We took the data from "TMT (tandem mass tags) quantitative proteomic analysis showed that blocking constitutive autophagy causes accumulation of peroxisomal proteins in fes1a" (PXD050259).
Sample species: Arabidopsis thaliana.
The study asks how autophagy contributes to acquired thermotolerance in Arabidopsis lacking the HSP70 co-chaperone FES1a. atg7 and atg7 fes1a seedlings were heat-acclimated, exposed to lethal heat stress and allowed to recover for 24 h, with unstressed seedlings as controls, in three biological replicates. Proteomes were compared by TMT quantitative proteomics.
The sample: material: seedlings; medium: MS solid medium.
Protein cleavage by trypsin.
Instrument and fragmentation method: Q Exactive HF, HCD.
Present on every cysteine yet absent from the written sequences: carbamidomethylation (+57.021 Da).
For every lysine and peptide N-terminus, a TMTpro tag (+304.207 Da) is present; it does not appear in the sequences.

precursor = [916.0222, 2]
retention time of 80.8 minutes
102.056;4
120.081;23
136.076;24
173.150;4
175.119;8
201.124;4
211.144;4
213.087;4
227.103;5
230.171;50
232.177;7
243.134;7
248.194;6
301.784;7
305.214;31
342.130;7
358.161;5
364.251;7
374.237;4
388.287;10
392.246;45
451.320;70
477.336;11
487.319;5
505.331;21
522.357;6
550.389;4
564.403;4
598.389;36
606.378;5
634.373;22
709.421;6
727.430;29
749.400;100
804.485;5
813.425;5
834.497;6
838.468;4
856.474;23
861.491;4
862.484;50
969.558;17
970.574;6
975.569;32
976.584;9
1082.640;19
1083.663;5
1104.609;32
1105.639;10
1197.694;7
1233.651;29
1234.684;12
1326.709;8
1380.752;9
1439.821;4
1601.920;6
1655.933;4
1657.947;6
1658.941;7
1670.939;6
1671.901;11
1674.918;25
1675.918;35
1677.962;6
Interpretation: SIEDLLEEFK
Reliability: firm, 99%
PTMs: only the fixed ones
Error: +1.5 ppm
Explained intensity: 65%
Bond coverage: 9 of 9
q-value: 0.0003
Residues whose order the peaks leave open: none
Identified fragments: 102.056 = immonium E | 120.081 = immonium F | 243.134 = internal IE | 305.214 = whole tag | 358.161 = internal IED | 364.251 = a1 | 392.246 = b1 | 451.320 = y1 | 477.336 = a2 | 487.319 = b2-H2O | 505.331 = b2 | 598.389 = y2 | 606.378 = a3 | 634.373 = b3 | 709.421 = y3-H2O | 727.430 = y3 | 749.400 = b4 | 838.468 = y4-H2O | 856.474 = y4 | 862.484 = b5 | 969.558 = y5 | 975.569 = b6 | 1082.640 = y6 | 1104.609 = b7 | 1233.651 = b8 | 1326.709 = y8